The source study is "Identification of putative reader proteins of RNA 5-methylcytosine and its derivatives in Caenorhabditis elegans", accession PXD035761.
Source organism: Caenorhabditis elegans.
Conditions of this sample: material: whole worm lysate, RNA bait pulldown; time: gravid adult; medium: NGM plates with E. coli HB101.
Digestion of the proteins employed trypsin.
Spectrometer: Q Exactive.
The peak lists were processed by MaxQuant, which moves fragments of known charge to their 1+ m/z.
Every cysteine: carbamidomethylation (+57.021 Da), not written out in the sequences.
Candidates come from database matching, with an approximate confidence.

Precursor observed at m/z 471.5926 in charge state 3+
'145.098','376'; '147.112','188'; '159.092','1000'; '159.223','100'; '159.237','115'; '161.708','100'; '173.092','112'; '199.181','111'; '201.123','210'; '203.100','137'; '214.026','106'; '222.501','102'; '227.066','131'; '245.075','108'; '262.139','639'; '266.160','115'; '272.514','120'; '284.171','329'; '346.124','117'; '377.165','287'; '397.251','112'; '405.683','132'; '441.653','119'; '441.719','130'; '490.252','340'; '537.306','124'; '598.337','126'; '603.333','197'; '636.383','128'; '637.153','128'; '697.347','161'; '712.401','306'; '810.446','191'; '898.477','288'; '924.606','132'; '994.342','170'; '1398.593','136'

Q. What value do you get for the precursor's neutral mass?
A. It is 1411.756 Da, since (m/z − 1.00728) × 3 gives that value.

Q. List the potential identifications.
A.
- DLKPENLLLDDK (secure)

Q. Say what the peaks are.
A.
147.11 → y1
262.14 → y2
377.17 → y3
490.25 → y4
603.33 → y5
697.35 → b6
201.12 → a2

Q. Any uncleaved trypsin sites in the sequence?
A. There are none.

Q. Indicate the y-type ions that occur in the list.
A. y1, y2, y3, y4 and y5.

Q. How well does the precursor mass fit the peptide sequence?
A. +0.1 ppm, based on a calculated m/z of 471.5926.